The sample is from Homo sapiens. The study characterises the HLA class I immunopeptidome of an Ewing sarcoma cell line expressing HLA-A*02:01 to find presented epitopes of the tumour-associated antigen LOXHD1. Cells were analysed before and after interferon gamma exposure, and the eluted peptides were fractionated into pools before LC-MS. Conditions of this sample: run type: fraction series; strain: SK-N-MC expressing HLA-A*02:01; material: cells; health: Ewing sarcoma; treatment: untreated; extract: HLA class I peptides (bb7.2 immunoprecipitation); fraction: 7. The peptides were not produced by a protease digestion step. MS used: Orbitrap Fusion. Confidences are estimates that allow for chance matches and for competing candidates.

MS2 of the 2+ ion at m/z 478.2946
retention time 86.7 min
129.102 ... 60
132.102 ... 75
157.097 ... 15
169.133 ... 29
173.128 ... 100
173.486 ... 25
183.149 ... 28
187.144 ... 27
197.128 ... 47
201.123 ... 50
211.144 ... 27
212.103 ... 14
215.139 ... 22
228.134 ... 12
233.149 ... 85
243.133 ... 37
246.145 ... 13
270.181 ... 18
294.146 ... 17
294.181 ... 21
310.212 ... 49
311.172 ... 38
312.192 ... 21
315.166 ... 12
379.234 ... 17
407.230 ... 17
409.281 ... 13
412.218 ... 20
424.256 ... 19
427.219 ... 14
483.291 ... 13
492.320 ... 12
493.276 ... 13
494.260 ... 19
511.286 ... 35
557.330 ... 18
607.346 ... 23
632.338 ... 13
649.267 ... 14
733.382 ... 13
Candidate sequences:
- SLNPVIVTL (confident, 99%)
Modifications: none
Cleavages seen: 6 of 8
Protein: Fibrocystin (PKHD1, P08F94)
Neutral mass: 954.575 Da
Identified fragments:
129.102 ... 60 (?)
132.102 ... 75 (y1)
157.097 ... 15 (?)
169.133 ... 29 (PV-CO internal)
173.128 ... 100 (a2)
173.486 ... 25 (?)
183.149 ... 28 (?)
187.144 ... 27 (?)
197.128 ... 47 (PV internal)
201.123 ... 50 (b2)
211.144 ... 27 (?)
212.103 ... 14 (NP internal)
215.139 ... 22 (y2-H2O)
228.134 ... 12 (LN internal)
233.149 ... 85 (y2)
243.133 ... 37 (?)
246.145 ... 13 (?)
270.181 ... 18 (?)
294.146 ... 17 (?)
294.181 ... 21 (?)
310.212 ... 49 (PVI internal)
311.172 ... 38 (NPV internal)
312.192 ... 21 (?)
315.166 ... 12 (b3)
379.234 ... 17 (?)
407.230 ... 17 (?)
409.281 ... 13 (PVIV internal)
412.218 ... 20 (b4)
424.256 ... 19 (LNPV internal)
427.219 ... 14 (?)
483.291 ... 13 (a5)
492.320 ... 12 (?)
493.276 ... 13 (b5-H2O)
494.260 ... 19 (b5-NH3)
511.286 ... 35 (b5)
557.330 ... 18 (?)
607.346 ... 23 (b6-NH3)
632.338 ... 13 (?)
649.267 ... 14 (?)
733.382 ... 13 (?)